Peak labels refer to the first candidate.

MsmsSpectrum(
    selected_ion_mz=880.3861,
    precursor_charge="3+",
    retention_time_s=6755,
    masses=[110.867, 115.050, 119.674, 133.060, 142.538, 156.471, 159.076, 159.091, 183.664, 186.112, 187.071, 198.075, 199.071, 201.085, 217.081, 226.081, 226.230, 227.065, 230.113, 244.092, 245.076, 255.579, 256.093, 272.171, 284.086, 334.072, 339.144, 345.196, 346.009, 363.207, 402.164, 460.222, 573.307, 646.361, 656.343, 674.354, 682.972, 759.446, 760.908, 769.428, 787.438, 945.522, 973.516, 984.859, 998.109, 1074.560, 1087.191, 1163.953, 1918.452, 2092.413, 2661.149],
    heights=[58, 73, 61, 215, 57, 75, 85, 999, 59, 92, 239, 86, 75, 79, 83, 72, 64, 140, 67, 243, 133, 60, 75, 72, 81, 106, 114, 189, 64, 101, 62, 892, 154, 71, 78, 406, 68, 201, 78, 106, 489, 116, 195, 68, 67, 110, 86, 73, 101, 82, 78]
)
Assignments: 133.060 y1, 345.196 b1, 460.222 b2, 573.307 b3, 674.354 b4, 787.438 b5, 973.516 b6, 1074.560 b7, 115.050 y1-H2O, 244.092 y2-H2O, 245.076 y2-NH3, 656.343 b4-H2O, 769.428 b5-H2O, 646.361 a4, 759.446 a5, 945.522 a6, 159.076 internal-GE-CO, 187.071 internal-GE, 199.071 internal-DT-H2O, 201.085 internal-EA, 217.081 internal-DT, 230.113 internal-TQ, 402.164 internal-DTQG, 159.091 immonium W
Candidate: (+229.16)-DN(+0.98)LTLWTSDTQGDEAEAGEGGEN
Match probability: 90%
Modifications: a TMT 6/10/11-plex tag on the N-terminus and deamidation on N2 | Chemical formula: C105[13C]4H164N27[15N]O48 | Mass error: +0.3 ppm | Intensity explained: 71% | Backbone bonds with an ion: 8 of 22 | Protein: 14-3-3 protein zeta/delta (YWHAZ, P63104) | Protein's organism: Homo sapiens | Measured neutral mass: 2638.136 Da | Order not shown by the fragments: S8-E22

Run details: The biological material was derived from Homo sapiens. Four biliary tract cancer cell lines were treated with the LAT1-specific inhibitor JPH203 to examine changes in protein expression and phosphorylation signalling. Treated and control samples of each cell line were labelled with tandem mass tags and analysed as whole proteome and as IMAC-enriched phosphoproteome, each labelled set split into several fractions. Experimental condition: strain: KKU-213; material: biliary tract cancer cells; extract: whole proteome. Protein cleavage by trypsin. For these measurements the instrument was Q Exactive.